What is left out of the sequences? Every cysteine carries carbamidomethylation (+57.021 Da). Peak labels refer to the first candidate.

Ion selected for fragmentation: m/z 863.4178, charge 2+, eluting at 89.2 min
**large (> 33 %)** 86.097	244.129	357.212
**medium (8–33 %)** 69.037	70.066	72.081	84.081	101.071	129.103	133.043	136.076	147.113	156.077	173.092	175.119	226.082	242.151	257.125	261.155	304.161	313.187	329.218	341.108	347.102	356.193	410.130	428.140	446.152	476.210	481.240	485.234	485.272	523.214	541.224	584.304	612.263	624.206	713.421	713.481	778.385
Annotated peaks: y1 +H (156.077), y2 +T (257.125), y3 +V (356.193), y4 +E (485.234), y5 +V (584.304), b4 (446.152), b2-H2O (226.082), b3-H2O (341.108), b4-H2O (428.140), b5-H2O (541.224), b6-H2O (612.263), internal IAQ (313.187), imm V (72.081), imm L/I (86.097), imm Q (101.071)
Match: ENDSIAQGDLVVEVTH (90%)
Mods: none | Formula: C72H116N20O29 | Calculated mass: 1724.8217 Da | Error: -0.4 ppm | Matched intensity: 35% | Protein match: Pyruvate carboxylase (CNAG_05907, J9VP17) | Neutral mass: 1724.821 Da | Residues whose order the peaks leave open: E1-S4, I5-V11

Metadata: Organism: Cryptococcus neoformans VNI. Recorded for this sample: strain: clinical isolate 2807 (VNI); material: cytoplasmic protein extract of yeast cells; medium: minimal medium. The enzyme used for digestion was trypsin. Instrument used: Q Exactive HF.